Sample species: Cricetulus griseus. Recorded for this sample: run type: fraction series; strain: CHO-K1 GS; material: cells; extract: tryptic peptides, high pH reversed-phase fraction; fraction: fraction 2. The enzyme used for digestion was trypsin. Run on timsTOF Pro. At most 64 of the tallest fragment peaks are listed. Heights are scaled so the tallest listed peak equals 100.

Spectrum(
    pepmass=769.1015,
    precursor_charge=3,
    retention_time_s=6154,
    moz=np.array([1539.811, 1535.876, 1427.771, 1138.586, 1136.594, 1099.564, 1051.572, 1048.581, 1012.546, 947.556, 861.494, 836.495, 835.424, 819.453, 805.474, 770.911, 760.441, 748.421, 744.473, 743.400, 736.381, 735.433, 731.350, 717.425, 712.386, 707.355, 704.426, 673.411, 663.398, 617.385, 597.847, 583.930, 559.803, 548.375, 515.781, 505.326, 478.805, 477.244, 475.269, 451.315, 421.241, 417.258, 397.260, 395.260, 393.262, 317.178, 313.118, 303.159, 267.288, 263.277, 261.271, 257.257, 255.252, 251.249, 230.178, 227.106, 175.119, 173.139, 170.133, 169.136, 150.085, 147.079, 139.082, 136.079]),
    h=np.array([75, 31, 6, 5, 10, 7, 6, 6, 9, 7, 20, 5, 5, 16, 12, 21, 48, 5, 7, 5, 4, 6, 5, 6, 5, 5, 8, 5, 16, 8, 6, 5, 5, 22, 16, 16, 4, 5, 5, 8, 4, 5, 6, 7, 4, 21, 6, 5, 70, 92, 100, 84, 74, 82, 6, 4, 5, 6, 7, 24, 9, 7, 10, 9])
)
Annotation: {"y1 +K[TMTpro]": 451.315, "y2 +P": 548.375, "y3 +D": 663.398, "y4 +P": 760.441, "y5 +T": 861.494, "b3 +[TMTpro]-AQL": 617.385, "b4 +S": 704.426, "b5 +D": 819.453, "b11-NH3": 1427.771}
Peptide call: [TMTpro]-AQLSDQTSPVLTPDPK[TMTpro]
Conf.: 0.90
Close rivals: nothing close
Formula: C89[13C]14H171N21[15N]4O33 | Error: +0.2 ppm | Bonds covered: 8 of 15 | Order taken from the database: A1-L3, Q6-L11